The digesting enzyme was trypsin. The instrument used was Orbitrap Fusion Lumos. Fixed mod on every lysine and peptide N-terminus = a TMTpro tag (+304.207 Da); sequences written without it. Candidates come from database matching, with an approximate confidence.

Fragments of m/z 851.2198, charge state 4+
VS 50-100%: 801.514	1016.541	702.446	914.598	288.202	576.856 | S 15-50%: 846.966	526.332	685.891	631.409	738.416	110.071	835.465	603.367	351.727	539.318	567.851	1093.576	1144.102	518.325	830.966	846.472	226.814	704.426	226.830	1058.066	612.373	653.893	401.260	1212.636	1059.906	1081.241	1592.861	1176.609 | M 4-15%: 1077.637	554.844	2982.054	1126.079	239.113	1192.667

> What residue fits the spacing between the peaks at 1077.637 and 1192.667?
The interval measures 115.030 and matches aspartate (D), residue mass 115.027.

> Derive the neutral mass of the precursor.
Applying (m/z − 1.00728) × 4 yields 3400.850 Da.

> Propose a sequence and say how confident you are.
#1 AAAIAVIHTAM[Oxidation]PAGDVWTIDQNKDLR: 99%

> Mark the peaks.
288.202 is y2 | 1077.637 is y6 | 539.318 is y6++ | 1192.667 is y7 | 1592.861 is y10 | 846.472 is y11++ | 1016.541 is y15++ | 518.325 is b3 | 631.409 is b4 | 702.446 is b5 | 801.514 is b6 | 914.598 is b7 | 526.332 is b8++ | 576.856 is b9++ | 612.373 is b10++ | 685.891 is b11++ | 567.851 is b9-H2O++ | 603.367 is b10-H2O++ | 846.966 is p-NH3++++ | 239.113 is int. HT | 110.071 is imm H

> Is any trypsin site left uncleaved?
Cleavage was missed after K23, for a total of 1.

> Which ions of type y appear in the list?
y2, y6, y7, y10, y11 and y15.

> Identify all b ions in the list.
b3, b4, b5, b6, b7, b8, b9, b10 and b11.